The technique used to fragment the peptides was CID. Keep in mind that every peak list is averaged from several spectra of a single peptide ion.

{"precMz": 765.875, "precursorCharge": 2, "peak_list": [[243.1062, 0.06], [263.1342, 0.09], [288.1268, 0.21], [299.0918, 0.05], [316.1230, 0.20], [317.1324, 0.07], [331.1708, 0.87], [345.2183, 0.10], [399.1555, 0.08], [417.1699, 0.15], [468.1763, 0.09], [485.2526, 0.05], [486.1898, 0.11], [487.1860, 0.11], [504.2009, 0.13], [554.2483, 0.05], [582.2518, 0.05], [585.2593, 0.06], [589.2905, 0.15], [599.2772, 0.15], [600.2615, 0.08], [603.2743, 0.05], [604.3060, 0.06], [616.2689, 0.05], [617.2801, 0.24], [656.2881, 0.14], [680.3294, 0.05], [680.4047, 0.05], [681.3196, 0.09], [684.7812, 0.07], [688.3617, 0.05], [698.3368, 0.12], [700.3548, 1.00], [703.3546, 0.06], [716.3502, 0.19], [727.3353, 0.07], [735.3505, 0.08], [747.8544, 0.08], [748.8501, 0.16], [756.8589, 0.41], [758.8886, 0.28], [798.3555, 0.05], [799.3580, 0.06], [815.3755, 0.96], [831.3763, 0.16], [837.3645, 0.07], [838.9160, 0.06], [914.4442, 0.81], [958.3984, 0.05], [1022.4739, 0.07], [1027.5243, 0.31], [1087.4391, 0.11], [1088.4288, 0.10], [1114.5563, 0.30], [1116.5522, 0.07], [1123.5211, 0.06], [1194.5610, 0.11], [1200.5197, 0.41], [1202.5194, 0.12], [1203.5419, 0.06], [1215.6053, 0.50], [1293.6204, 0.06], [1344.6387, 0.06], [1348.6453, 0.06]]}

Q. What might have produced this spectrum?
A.
- WETSLVDPEEGIR (firm)

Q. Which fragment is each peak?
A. y6 at 700.3548 | y7 at 815.3755 | y8 at 914.4442 | y11 at 1215.6053 | p-H2O++ at 756.8589 | y9 at 1027.5243 | y10 at 1114.5563 | b5 at 617.2801 | a2 at 288.1268 | b2 at 316.1230 | b6 at 716.3502 | b7 at 831.3763 | b5-H2O at 599.2772 | b3 at 417.1699 | a5 at 589.2905 | b4 at 504.2009 | b6-H2O at 698.3368 | b4-H2O at 486.1898 | y3 at 345.2183 | b3-H2O at 399.1555 | b2 iso1 at 317.1324 | y12 at 1344.6387 | y7-NH3 at 798.3555 | a6 at 688.3617

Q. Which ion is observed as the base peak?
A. m/z 700.3548 corresponds to y6, i.e. the last 6 residues (PEEGIR), charge 1+.

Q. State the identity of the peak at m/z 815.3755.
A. It is y7 at m/z 815.3755: the last 7 residues (DPEEGIR), charge 1+.